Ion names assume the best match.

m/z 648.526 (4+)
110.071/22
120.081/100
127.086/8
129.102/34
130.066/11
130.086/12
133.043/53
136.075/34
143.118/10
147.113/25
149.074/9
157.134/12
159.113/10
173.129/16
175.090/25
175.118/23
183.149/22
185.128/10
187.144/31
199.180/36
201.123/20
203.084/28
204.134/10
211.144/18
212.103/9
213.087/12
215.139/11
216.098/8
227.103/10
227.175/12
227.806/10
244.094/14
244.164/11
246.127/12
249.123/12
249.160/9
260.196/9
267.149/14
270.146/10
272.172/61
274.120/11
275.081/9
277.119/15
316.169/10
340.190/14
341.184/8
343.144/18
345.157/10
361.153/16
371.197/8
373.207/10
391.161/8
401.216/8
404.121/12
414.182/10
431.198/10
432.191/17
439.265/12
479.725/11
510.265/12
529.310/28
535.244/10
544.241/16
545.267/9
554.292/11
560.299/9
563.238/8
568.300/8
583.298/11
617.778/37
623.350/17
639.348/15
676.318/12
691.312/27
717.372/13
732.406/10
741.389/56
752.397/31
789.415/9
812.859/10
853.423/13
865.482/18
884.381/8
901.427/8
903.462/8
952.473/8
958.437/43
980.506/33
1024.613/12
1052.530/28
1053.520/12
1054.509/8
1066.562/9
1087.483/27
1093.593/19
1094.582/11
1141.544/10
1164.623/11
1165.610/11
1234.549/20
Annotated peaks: F immonium 120.08; C(cam) immonium 133.04; a2 173.13; y1 175.12; b2 201.12; y2 272.17; internal-IAM 316.17; internal-PDK 341.18; b3-18 343.14; internal-C(cam)IA 345.16; b3 361.15; y6^2 371.20; internal-NEF 391.16; y3 401.22; internal-C(cam)NE 404.12; internal-SC(cam)IA 432.19; y8^2 479.73; y4 529.31; y9-18^2 535.24; y9^2 544.24; b5 545.27; y10^2 617.78; b6 676.32; y11^2 691.31; y6 741.39; y13^2 812.86; y7-17 884.38; y7 901.43; y8 958.44; y9 1087.48; y10 1234.55
Peptide: LSC(cam)IAMMC(cam)NEFFEGC(cam)PDKEPR
P(correct): 99%
Modified residues: carbamidomethylation on C3, carbamidomethylation on C8 and carbamidomethylation on C15; Formula: C108H167N29O35S5; Cleavages seen: 15 of 20; Protein's organism: Mus musculus; Measured neutral mass: 2590.075 Da; Specificity: one end was not made by the enzyme; Order not fixed by the main ion series: L1-S2, I4-A5, M7-C8, N9-E10, P16-D17

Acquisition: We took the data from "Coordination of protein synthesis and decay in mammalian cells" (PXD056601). The sample was obtained from Mus musculus. The study asks how changes in global protein synthesis rates alter protein degradation and dilution rates in mammalian cells. It combines live-cell imaging and modelling with label-free proteomics of mouse fibroblasts (NIH/3T3) and mouse embryonic stem cells (CGR8) treated with cycloheximide or DMSO vehicle. Peptides were produced with trypsin as the protease. Mass spectrometer: Orbitrap Exploris 480. Fragmentation method: HCD.